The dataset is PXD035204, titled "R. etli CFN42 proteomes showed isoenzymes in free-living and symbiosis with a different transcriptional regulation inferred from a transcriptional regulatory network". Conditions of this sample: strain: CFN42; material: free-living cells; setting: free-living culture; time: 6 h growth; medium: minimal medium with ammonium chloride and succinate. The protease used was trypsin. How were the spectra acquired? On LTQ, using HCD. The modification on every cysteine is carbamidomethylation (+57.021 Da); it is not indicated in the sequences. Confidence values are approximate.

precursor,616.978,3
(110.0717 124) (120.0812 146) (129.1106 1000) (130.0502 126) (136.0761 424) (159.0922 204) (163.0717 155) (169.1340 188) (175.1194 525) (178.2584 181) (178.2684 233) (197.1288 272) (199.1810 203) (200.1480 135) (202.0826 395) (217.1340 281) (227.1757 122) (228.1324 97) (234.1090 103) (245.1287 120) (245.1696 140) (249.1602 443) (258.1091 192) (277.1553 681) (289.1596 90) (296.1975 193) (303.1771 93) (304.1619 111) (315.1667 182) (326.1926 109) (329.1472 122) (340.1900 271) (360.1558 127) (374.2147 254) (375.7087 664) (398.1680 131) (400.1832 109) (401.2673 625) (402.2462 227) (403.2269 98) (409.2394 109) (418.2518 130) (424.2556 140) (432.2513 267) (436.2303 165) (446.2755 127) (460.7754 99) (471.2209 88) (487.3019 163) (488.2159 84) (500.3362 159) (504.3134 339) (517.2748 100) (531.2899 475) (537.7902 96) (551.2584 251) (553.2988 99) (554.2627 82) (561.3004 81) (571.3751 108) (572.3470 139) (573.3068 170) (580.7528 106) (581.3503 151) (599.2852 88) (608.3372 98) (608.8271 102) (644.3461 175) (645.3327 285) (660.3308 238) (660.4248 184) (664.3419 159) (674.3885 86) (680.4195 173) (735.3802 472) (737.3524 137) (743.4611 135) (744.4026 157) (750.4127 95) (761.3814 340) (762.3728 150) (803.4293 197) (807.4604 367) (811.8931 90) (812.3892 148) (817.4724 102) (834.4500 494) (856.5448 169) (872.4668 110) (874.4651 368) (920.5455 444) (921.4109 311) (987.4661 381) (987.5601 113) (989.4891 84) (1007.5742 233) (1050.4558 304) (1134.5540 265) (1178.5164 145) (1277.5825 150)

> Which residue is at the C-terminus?
R, that is, arginine.

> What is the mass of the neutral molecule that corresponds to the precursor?
Using (m/z − 1.00728) × 3, the mass is 1847.912 Da.

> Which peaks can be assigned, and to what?
136.0761 Y immonium
175.1194 y(1)
249.1602 a(2)
258.1091 internal EGA
277.1553 b(2)
296.1975 internal VPV
304.1619 y(2)
403.2269 y(3)
424.2556 internal PVVQ
531.2899 y(5)
553.2988 internal PVVQE
572.3470 b(5)
580.7528 y(10)-H2O++
660.3308 y(6)
737.3524 y(13)++
761.3814 y(7)
921.4109 y(8)
1050.4558 y(9)
1178.5164 y(10)
1277.5825 y(11)

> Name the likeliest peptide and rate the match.
* IYVPVVQECTEGAVER, probability 0.99

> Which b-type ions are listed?
b2 and b5.